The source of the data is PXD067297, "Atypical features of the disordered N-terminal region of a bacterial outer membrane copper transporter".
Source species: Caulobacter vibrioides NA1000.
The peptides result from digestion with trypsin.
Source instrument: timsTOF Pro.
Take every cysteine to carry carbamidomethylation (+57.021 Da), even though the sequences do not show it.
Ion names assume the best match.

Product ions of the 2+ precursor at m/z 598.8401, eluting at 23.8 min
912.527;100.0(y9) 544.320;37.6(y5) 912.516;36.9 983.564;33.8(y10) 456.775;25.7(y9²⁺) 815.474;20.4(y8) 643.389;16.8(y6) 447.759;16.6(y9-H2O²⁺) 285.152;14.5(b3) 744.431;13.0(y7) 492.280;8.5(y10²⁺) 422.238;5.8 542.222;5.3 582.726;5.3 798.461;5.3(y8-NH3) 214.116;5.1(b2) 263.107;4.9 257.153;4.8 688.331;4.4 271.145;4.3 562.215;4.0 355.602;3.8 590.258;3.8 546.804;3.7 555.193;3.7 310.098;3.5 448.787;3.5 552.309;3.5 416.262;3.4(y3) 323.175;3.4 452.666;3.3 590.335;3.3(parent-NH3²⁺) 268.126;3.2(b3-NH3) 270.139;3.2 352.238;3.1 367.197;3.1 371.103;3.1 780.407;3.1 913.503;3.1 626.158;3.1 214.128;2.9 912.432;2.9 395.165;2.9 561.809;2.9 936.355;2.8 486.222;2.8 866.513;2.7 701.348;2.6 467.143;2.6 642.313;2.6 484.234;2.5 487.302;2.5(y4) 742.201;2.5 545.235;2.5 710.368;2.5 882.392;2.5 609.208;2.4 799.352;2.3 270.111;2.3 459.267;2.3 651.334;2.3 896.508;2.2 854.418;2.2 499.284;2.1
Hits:
#1 NVAPATVGAIQR: 99%
Modified residues: none
Calculated monoisotopic mass: 1195.6673 Da
Mass error: -1.4 ppm
Backbone bonds with an ion: 8 of 11
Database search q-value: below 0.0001
Source protein: HerA helicase-related ATPase (CCNA_00088, A0A0H3C2P9)
Location: 177-188
Protein's organism: Caulobacter vibrioides
Neutral mass: 1195.666 Da